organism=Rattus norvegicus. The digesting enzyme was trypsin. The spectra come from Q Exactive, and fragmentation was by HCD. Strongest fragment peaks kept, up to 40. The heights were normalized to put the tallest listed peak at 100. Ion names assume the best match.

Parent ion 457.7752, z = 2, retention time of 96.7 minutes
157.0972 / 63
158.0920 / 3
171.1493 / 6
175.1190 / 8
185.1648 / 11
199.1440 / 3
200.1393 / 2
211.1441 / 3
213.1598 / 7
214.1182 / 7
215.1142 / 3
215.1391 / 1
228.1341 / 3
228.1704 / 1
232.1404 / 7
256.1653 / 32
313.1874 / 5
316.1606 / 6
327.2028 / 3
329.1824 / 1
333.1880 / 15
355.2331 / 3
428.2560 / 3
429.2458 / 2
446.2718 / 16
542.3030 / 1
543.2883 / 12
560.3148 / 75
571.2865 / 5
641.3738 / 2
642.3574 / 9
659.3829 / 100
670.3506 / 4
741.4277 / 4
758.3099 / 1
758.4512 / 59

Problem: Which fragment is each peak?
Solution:
- 175.12: y1 +R
- 232.14: y2 +G
- 333.19: y3 +T
- 446.27: y4 +L
- 560.31: y5 +N
- 659.38: y6 +V
- 758.45: y7 +V
- 157.10: b1 +[+43.0058]-I
- 256.17: b2 +V
- 355.23: b3 +V
- 158.09: y1-NH3
- 215.11: y2-NH3
- 316.16: y3-NH3
- 429.25: y4-NH3
- 542.30: y5-H2O
- 543.29: y5-NH3
- 641.37: y6-H2O
- 642.36: y6-NH3
- 741.43: y7-NH3
- 228.17: a2
- 171.15: int(VV-CO)
- 199.14: int(VV)
- 200.14: int(NL-CO)
- 214.12: int(VN)
- 215.14: int(LT)
- 228.13: int(NL)
- 313.19: int(VVN)
- 327.20: int(VNL)
- 329.18: int(NLT)

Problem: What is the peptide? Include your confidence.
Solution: [+43.0058]-IVVNLTGR, probability 90%